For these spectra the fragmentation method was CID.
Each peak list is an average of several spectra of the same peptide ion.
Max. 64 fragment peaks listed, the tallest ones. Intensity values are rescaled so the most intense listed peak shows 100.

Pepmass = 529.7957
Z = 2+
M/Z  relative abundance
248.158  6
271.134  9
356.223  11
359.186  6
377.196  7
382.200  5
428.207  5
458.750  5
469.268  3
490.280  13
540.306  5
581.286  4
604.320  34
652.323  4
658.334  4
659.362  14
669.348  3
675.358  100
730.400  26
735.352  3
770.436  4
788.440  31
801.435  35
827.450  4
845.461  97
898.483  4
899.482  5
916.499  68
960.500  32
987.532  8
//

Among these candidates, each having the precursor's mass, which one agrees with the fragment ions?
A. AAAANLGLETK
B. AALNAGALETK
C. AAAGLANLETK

The answer is C.

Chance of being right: 99%
Peak annotations: 248.158 is y2, 377.196 is y3, 490.280 is y4, 604.320 is y5, 675.358 is y6, 788.440 is y7, 845.461 is y8, 916.499 is y9, 458.750 is y9²⁺, 987.532 is y10, 271.134 is b4, 359.186 is y3-H2O, 658.334 is y6-NH3, 770.436 is y7-H2O, 827.450 is y8-H2O, 898.483 is y9-H2O, 428.207 is internal ANLE